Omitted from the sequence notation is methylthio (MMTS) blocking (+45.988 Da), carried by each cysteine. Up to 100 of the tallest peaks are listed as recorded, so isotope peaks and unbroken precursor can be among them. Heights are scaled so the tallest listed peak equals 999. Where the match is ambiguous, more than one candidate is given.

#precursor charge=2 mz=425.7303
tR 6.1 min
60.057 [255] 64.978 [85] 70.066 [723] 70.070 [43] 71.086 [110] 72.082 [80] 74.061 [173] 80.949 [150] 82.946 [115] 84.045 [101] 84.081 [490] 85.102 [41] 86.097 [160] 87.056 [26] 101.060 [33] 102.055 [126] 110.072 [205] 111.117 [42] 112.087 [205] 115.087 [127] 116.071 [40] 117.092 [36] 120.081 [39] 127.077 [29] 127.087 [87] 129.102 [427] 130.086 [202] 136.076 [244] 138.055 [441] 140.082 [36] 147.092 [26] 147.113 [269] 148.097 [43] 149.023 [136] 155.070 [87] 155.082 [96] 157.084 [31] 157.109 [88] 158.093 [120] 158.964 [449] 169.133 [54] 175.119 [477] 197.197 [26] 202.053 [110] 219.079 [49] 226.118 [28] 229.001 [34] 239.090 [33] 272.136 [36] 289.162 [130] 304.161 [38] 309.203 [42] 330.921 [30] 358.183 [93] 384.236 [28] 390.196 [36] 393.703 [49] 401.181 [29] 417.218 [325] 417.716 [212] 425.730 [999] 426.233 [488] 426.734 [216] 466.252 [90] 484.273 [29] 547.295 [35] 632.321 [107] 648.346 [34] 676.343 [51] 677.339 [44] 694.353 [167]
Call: RGAVYER 90%
Modified residues: none; Molecular formula: C36H59N13O11; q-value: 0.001; Source protein: Kinetochore protein Nuf2 (NUF2, Q9BZD4); Taxon: Homo sapiens; Precursor neutral mass: 849.446 Da; Order taken from the database: G2-V4
Fragment ions:
- imm(V), 72.082
- imm(E-H2O), 84.045
- imm(E), 102.055
- imm(R-NH3), 112.087
- imm(Y), 136.076
- y1-H2O, 157.109
- y1-NH3, 158.093
- y1, 175.119
- y2, 304.161
- b4, 384.236
- prec-NH3 2+, 417.218
- prec-NH3 2+ isotope, 417.716
- prec 2+, 425.730
- prec 2+ isotope, 426.233
- prec 2+ 2nd isotope, 426.734
- b5, 547.295
- a6, 648.346
- b6, 676.343
- y6, 694.353

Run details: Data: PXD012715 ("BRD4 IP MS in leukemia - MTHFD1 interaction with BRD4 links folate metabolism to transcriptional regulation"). Organism: Homo sapiens. The sample: material: nuclear extract of leukemia cells; extract: BRD4 immunopurification, on-bead digest. Digestion enzyme: trypsin. Note that the data were acquired on Q Exactive with HCD fragmentation.